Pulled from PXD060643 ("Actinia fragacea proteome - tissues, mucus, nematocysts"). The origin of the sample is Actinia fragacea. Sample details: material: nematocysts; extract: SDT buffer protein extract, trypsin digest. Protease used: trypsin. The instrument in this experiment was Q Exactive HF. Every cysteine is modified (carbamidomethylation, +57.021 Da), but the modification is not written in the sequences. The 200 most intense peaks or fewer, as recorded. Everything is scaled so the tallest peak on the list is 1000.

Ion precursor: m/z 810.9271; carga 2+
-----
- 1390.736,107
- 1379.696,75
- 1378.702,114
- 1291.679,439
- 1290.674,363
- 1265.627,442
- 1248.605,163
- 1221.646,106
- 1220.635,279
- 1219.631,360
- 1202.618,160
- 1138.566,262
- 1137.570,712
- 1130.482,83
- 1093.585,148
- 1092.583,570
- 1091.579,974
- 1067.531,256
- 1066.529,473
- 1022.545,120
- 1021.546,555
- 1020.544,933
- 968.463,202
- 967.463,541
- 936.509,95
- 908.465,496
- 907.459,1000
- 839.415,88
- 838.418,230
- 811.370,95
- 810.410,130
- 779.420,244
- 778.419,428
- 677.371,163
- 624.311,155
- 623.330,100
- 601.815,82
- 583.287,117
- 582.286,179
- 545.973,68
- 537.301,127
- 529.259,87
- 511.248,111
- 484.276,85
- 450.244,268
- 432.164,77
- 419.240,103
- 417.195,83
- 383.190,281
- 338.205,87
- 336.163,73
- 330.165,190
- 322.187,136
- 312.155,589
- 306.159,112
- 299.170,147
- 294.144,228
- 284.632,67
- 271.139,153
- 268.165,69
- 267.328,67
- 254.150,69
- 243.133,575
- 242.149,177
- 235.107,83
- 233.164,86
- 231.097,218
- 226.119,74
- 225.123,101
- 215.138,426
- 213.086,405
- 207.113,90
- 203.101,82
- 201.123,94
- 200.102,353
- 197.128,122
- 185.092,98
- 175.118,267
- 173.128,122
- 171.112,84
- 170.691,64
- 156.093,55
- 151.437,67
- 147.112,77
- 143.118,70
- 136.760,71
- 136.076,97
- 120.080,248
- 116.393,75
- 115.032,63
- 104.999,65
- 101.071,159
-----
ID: ELIQAVENTGFIMR - 99%
PTMs: none
Monoisotopic mass: 1619.8341 Da
Bonds covered: 10 of 13
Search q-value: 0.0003
From protein: Coiled-coil domain-containing protein 22 homolog (LOC116292606, A0A6P8HHD1)
Location: 581-594
Observed mass: 1619.840 Da
Order not fixed by the main ion series: E1-L2, N8-T9, G10-F11
Identified fragments:
175.118  y1 +R
306.159  y2 +M
419.240  y3 +I
623.330  y5 +GF
838.418  y7 +NT
967.463  y8 +E
1066.529  y9 +V
1137.570  y10 +A
1265.627  y11 +Q
1378.702  y12 +I
243.133  b2 +EL
484.276  b4 +IQ
1248.605  y11-NH3
624.311  y11-H2O²⁺
225.123  b2-H2O
338.205  b3-H2O
537.301  b5-H2O
215.138  a2
299.170  internal-QAV
101.071  immonium Q
120.080  immonium F
839.415  y7 M+1
968.463  y8 M+1
1067.531  y9 M+1
1138.566  y10 M+1
1379.696  y12 M+1